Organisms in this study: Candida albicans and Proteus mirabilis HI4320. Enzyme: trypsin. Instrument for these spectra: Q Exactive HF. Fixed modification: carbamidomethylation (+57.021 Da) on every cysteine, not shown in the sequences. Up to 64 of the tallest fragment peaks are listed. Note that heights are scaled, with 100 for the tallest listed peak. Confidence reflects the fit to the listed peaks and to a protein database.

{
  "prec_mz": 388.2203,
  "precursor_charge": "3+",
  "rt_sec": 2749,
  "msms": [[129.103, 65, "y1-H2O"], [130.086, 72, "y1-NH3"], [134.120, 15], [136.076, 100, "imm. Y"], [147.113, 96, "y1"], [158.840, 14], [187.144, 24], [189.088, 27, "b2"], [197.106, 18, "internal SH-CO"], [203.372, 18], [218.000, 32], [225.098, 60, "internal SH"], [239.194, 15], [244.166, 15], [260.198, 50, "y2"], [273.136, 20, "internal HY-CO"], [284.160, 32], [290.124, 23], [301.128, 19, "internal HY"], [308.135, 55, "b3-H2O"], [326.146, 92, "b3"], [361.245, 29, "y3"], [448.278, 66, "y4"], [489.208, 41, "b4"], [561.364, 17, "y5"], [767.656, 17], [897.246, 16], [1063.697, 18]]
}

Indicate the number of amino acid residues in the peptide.
Its length is 10 residues.

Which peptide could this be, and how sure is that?
TSHYLLSTLK [high]

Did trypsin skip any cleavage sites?
No missed cleavages.

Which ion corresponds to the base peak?
Assignment for m/z 136.076: imm. Y, i.e. the immonium ion of tyrosine.